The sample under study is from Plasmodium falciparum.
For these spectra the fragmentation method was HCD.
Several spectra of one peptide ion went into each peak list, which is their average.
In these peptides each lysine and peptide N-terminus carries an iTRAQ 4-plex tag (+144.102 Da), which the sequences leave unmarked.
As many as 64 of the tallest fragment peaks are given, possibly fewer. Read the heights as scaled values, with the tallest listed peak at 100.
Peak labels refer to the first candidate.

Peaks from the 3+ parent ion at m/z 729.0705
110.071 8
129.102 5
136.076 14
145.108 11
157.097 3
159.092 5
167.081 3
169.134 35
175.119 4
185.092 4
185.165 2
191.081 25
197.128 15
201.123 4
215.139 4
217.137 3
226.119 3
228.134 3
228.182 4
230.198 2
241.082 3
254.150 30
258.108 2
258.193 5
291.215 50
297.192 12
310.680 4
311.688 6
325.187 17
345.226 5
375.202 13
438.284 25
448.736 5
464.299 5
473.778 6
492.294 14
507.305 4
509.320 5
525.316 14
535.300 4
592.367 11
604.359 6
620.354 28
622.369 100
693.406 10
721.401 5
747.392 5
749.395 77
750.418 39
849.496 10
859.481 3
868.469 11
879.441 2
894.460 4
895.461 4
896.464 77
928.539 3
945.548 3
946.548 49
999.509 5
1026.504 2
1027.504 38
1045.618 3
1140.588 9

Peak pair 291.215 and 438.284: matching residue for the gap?
That is a gap of 147.069, so it matches phenylalanine (F) (residue mass 147.068).

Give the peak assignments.
622.37 [y4] | 896.46 [b6] | 749.40 [b5] | 291.22 [y1] | 946.55 [y8] | 1027.50 [b7] | 169.13 [int(VP-CO)] | 254.15 [int(PVG)] | 620.35 [b4] | 438.28 [y2] | 325.19 [int(PVGA)] | 197.13 [int(VP)] | 525.32 [y3] | 492.29 [b3] | 145.11 [tag ion] | 592.37 [a4] | 868.47 [a6] | 693.41 [y5] | 849.50 [y7] | 1140.59 [b8] | 473.78 [y8++] | 311.69 [y4++] | 604.36 [y4-H2O] | 721.40 [a5] | 258.19 [b1] | 464.30 [a3] | 345.23 [b2] | 129.10 [int(VG-CO)] | 999.51 [a7] | 185.09 [int(PS)] | 507.31 [y3-H2O] | 157.10 [int(VG)] | 228.13 [int(VGA)] | 928.54 [y8-H2O] | 226.12 [int(GAP)] | 167.08 [int(PS-H2O)] | 1045.62 [y9] | 230.20 [a1] | 879.44 [b6-NH3] | 258.11 [int(QE)]

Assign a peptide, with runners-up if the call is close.
LSFQEFMIVPVGAPSFK
Reliability: 0.99
Also possible: none found

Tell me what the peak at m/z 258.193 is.
The peak at m/z 258.193 is assigned to b1, which represents the first residue (L), charge 1+.

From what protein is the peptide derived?
Enolase (ENO, Q8IJN7), residues 171 to 187.

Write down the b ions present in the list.
b1, b2, b3, b4, b5, b6, b7 and b8.